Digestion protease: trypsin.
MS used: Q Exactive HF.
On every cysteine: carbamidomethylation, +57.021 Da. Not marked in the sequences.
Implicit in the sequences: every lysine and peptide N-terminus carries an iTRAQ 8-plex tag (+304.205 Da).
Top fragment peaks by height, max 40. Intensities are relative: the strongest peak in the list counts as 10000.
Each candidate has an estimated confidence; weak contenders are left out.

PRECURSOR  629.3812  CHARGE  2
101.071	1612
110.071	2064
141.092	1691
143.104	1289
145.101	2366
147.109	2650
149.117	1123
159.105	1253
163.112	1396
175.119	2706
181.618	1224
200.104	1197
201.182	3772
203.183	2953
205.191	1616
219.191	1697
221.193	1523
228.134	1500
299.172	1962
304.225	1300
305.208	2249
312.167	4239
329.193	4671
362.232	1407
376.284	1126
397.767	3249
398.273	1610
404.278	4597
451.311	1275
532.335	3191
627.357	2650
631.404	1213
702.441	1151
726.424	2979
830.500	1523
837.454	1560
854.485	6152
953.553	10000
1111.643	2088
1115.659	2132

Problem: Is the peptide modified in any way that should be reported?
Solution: No modifications to list.

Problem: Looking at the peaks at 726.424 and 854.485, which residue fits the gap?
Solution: It works out to 128.061, which fits glutamine (Q) (residue mass 128.059).

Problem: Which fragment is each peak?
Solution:
175.119: y1 +R
329.193: y3 +PG
627.357: y6 +AQV
726.424: y7 +V
854.485: y8 +Q
404.278: b1 +V
532.335: b2 +Q
631.404: b3 +V
702.441: b4 +A
830.500: b5 +Q
312.167: y3-NH3
837.454: y8-NH3
376.284: a1
299.172: internal-QVA
101.071: immonium Q

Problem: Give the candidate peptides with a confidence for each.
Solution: VQVAQVPGR (confident, 99%)

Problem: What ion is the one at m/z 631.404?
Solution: Ion: b3. m/z: 631.404. Corresponds to the first 3 residues (VQV), charge 1+.

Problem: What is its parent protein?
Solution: Putative hydroxypyruvate isomerase (HYI, A0A452E5Q7), residues 211 to 219.

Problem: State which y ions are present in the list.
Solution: y1, y3, y6, y7 and y8.

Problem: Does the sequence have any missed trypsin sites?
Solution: Zero.